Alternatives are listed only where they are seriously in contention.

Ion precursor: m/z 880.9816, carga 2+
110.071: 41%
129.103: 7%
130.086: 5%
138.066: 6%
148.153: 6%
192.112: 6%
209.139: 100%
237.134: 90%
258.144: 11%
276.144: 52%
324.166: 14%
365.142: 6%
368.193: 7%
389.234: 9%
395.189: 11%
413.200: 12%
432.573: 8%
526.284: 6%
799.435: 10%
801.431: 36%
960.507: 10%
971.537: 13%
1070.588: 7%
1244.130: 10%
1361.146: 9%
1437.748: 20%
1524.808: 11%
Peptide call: HVSPAGAAVGLPLSDIEK [90%]
Modifications: none | Precursor mass error: +1.0 ppm | Share of listed intensity explained: 73% | Cleavages seen: 6 of 17 | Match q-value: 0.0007 | Protein: Bifunctional phosphoribosylaminoimidazolecarboxamide formyltransferase/IMP cyclohydrolase (DASC09_018750, A0AAV5QJJ6) | Neutral mass: 1759.949 Da | Residues the ladder does not order: H1-V2, P4-A8, G10-L11, P12-D15, I16-K18
Annotated peaks: 110.071 = imm H, 129.103 = y1-H2O, 130.086 = y1-NH3, 209.139 = a2, 237.134 = b2, 258.144 = y2-H2O, 324.166 = b3, 368.193 = internal PAGAA, 389.234 = y3, 413.200 = internal PLSD, 526.284 = internal PLSDI, 801.431 = y7, 960.507 = b11, 971.537 = y9, 1070.588 = y10, 1524.808 = y16

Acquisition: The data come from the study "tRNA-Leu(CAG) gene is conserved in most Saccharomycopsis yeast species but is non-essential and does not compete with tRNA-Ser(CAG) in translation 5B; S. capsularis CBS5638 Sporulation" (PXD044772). The analysed material came from Saccharomycopsis capsularis. Recorded for this sample: strain: CBS5638; material: cells; treatment: sporulation; time: 24 days; medium: YM agar. Digestion enzyme: trypsin. Spectra from Q Exactive. Processing: isotope clusters collapsed and converted to charge 1; other peaks left as measured.